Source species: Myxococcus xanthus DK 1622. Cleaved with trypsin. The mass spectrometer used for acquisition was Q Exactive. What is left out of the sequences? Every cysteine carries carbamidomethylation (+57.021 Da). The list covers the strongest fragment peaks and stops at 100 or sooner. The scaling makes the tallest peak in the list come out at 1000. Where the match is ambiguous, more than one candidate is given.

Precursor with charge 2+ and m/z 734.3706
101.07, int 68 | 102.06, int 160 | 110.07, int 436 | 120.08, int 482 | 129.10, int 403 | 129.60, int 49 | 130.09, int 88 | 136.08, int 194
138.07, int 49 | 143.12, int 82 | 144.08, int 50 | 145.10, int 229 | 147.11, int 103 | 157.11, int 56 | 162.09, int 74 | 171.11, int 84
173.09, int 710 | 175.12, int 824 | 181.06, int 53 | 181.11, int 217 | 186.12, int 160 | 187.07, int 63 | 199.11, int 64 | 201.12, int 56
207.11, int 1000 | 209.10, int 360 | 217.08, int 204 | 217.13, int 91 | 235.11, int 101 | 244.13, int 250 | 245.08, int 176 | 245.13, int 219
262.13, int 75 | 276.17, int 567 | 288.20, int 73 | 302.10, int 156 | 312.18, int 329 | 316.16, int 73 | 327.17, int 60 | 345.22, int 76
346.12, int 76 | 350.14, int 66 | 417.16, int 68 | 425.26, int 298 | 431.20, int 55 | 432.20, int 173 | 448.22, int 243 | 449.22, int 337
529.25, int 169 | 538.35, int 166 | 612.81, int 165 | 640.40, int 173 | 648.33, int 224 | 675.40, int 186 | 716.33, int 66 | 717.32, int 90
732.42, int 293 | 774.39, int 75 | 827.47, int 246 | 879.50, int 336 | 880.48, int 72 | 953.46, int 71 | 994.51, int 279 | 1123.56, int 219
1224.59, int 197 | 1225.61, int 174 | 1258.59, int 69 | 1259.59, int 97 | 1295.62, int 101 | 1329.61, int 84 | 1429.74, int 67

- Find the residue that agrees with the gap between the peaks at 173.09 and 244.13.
  The gap amounts to 71.04; the matching residue is alanine (A) at residue mass 71.04.

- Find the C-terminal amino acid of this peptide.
  R = arginine.

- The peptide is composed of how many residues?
  The peptide has 13 residues.

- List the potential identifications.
  TAATEDFGHILHR
Conf.: near certain, 99%

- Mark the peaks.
  y1 = 175.12, b2 = 173.09, imm F = 120.08, imm H = 110.07, y7 = 879.50, y2 = 312.18, y3 = 425.26, y6 = 732.42, y8 = 994.51, b3 = 244.13, a2 = 145.10, y11++ = 648.33, y9 = 1123.56, internal-ED-CO = 217.08, y10 = 1224.59, y5 = 675.40, internal-ED = 245.08, y4 = 538.35, y10++ = 612.81, imm E = 102.06, internal-TED = 346.12, internal-ATED = 417.16, b4-H2O = 327.17, y1-H2O = 157.11

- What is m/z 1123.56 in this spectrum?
  The ion y9 accounts for m/z 1123.56: the last 9 residues (EDFGHILHR), charge 1+.

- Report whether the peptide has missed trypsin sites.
  It has none.

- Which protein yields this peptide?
  Oxygen-dependent FAD-linked oxidoreductase (MXAN_6144, Q1CZ98), residues 54 to 66.

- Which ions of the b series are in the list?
  b2 and b3.